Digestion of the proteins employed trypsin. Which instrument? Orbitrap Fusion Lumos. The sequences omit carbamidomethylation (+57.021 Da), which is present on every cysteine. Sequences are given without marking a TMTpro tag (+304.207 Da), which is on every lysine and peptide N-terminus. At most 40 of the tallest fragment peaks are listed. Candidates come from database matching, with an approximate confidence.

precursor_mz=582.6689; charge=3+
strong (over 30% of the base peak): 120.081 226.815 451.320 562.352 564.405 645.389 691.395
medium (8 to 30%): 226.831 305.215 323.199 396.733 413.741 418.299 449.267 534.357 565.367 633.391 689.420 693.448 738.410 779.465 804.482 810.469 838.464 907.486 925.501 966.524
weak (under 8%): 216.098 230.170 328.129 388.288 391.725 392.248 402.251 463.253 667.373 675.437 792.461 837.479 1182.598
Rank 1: SGITFS(+27.99)QELK
How sure: 0.70
Lower-ranked matches: SGIT(+27.99)FSQELK, probability 0.15
Neutral mass: 1744.985 Da
Peaks accounted for for the first candidate: 451.32 is y1, 564.41 is y2, 693.45 is y3, 392.25 is b1, 449.27 is b2, 562.35 is b3, 810.47 is b5, 925.50 is b6, 1182.60 is b8, 675.44 is y3-H2O, 804.48 is y4-NH3, 402.25 is y4-H2O++, 645.39 is b4-H2O, 792.46 is b5-H2O, 907.49 is b6-H2O, 534.36 is a3, 120.08 is imm F, 305.22 is whole tag